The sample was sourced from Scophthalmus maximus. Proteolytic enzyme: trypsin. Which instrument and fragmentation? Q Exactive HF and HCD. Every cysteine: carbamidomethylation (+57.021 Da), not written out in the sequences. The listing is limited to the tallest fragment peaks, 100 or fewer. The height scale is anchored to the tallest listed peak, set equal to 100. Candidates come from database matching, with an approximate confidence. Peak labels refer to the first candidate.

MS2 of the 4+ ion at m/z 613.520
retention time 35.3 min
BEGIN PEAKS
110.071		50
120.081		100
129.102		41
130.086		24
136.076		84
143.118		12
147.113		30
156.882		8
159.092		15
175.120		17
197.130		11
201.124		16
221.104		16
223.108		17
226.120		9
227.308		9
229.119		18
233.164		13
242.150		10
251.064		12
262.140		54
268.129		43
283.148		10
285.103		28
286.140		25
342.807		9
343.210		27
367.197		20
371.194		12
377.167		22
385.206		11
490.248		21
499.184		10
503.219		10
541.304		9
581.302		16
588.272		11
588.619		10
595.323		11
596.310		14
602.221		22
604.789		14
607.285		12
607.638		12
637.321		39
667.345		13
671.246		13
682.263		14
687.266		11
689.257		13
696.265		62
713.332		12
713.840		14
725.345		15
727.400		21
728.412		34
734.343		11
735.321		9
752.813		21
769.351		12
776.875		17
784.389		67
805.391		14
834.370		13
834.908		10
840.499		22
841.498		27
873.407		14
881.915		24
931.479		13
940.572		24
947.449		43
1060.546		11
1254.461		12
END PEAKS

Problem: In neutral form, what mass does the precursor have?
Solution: Evaluating 4 × (m/z − 1.00728) gives 2450.051 Da.

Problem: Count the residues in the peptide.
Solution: 20 amino acid residues.

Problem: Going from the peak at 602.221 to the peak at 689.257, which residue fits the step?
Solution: Gap 87.036: serine (S), residue mass 87.032.

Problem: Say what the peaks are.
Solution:
ion	m/z
y1 +K	147.113
y2 +D	262.140
y3 +D	377.167
y4 +L	490.248
y5 +F	637.321
y6 +F	784.389
y7 +Y	947.449
y8 +I	1060.546
y11(2+) +HDH	725.345
y14(2+) +PDT	881.915
y14(3+)	588.272
b2 +M[Oxidation]H	285.103
b5 +STE	602.221
b6 +S	689.257
b11	1254.461
b12(2+) +H	696.265
b13(2+) +I	752.813
y1-18	129.102
y1-17	130.086
y14-17(2+)	873.407
b2-64	221.104
b6-18	671.246
b12-18(2+)	687.266
internal LD-28	201.124
internal LD	229.119
H immonium	110.071
F immonium	120.081
Y immonium	136.076

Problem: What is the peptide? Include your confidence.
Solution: M[Oxidation]HSTESPDTHDHIYFFLDDK [99%]

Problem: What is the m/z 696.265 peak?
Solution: The ion at m/z 696.265 is b12(2+), corresponding to the first 12 residues (MHSTESPDTHDH), charge 2+.